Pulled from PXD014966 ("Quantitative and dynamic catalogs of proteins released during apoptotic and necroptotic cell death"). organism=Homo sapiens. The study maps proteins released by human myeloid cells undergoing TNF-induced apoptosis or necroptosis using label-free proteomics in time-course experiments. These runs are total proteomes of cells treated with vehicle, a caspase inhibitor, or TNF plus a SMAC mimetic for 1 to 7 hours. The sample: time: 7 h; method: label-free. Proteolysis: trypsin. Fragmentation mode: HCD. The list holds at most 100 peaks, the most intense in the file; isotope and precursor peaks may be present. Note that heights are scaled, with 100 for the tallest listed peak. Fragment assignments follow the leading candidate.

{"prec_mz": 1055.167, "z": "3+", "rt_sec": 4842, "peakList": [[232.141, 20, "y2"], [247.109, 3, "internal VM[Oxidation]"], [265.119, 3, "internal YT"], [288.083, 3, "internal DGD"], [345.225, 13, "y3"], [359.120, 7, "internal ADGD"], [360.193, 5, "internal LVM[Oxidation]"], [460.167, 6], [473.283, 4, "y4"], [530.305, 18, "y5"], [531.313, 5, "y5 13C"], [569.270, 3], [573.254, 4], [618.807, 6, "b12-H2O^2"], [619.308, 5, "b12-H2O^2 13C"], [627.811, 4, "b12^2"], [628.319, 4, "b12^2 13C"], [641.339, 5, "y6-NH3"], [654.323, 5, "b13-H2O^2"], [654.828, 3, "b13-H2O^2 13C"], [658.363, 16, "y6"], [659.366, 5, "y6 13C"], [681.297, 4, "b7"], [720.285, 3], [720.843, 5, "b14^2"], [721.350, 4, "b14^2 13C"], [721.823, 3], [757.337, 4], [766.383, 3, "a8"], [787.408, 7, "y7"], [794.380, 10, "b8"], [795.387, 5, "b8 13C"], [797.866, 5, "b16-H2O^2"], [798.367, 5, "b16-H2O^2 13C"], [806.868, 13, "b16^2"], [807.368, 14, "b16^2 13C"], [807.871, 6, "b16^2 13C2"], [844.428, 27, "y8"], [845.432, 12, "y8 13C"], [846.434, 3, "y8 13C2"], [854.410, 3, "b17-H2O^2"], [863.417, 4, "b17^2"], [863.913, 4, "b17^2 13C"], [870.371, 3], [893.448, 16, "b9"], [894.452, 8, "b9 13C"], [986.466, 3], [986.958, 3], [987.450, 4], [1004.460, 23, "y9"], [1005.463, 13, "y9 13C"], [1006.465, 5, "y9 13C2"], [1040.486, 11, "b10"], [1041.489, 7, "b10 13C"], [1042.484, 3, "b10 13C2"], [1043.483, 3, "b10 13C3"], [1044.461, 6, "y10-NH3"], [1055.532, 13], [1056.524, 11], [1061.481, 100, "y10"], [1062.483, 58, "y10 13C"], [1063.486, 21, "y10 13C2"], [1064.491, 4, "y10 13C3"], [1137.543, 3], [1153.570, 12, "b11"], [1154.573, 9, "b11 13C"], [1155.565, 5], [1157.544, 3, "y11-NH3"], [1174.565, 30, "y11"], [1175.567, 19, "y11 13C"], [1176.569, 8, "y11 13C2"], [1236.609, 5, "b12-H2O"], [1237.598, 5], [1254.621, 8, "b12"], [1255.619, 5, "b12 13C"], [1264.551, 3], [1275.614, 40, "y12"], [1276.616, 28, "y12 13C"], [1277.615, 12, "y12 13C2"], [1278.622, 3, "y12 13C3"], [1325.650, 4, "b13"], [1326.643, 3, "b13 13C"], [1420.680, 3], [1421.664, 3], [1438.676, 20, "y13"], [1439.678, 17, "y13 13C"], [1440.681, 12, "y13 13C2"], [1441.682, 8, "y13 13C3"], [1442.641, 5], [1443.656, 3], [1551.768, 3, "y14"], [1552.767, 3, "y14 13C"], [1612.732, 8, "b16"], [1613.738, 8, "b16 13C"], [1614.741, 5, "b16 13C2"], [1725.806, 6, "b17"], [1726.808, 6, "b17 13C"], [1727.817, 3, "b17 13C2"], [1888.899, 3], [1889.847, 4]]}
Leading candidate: VASGNDHLVM[Oxidation]LTADGDLYTLGC[Carbamidomethyl]GEQGQLGR (0.99)
PTMs: oxidation on M10 and carbamidomethylation on C22
Calculated monoisotopic mass: 3162.4710 Da
From protein: Regulator of chromosome condensation (RCC1, P18754)
Organism: Homo sapiens
Neutral mass: 3162.479 Da